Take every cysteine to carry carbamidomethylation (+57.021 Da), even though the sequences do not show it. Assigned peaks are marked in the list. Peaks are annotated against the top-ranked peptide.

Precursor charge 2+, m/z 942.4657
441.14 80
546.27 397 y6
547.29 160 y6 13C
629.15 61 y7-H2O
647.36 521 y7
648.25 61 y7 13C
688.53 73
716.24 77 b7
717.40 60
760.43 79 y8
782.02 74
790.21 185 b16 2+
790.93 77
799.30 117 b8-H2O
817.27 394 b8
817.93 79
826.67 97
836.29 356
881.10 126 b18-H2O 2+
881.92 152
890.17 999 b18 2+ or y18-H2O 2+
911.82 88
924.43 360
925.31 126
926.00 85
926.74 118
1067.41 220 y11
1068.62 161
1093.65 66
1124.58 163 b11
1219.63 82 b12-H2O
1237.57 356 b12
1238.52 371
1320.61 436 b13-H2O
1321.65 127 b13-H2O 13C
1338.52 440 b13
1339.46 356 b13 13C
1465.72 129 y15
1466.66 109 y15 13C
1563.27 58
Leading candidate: SGHHPGE(me)TPPLITPGSAQS
Estimated confidence: 35%
Runners-up: none found
Neutral mass: 1882.917 Da

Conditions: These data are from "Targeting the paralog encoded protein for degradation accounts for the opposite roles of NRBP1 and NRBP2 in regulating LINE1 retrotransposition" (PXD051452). The sample derives from Homo sapiens. Experimental condition: strain: MCF-7; material: cells; extract: immunoprecipitate, in-gel trypsin digest. Enzyme: trypsin. Fragments were measured at unit resolution, so match them within 0.5 m/z.